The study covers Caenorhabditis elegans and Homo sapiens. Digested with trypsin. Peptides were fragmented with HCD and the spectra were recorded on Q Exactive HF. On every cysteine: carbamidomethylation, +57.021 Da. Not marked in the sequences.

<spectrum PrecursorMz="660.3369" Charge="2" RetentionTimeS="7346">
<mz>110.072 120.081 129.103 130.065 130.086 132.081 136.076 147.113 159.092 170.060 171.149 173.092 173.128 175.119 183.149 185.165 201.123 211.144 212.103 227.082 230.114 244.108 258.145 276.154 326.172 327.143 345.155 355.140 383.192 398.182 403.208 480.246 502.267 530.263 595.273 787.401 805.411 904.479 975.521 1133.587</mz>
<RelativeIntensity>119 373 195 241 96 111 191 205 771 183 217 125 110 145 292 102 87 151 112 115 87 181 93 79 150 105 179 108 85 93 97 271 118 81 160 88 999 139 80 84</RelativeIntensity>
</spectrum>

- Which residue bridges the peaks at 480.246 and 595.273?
  The gap comes to 115.027. The residue that fits is aspartate (D), residue mass 115.027.

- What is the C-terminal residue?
  It is lysine (K).

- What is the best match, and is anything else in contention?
  WGTAVPLDGFEK
Assignment confidence: 0.99
Next best: n/a

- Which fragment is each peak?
  147.113 (y_1); 276.154 (y_2); 480.246 (y_4); 595.273 (y_5); 805.411 (y_7); 403.208 (y_7^2+); 904.479 (y_8); 975.521 (y_9); 1133.587 (y_11); 244.108 (b_2); 345.155 (b_3); 129.103 (y_1-H2O); 130.086 (y_1-NH3); 258.145 (y_2-H2O); 787.401 (y_7-H2O); 327.143 (b_3-H2O); 398.182 (b_4-H2O); 173.092 (TA internal); 183.149 (PL-CO internal); 211.144 (PL internal); 212.103 (GTA-H2O internal); 230.114 (GTA internal); 326.172 (PLD internal); 383.192 (PLDG internal); 530.263 (PLDGF internal); 120.081 (Imm-F); 159.092 (Imm-W)

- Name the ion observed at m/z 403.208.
  The peak at m/z 403.208 comes from y_7^2+, that is, the last 7 residues (PLDGFEK), charge 2+.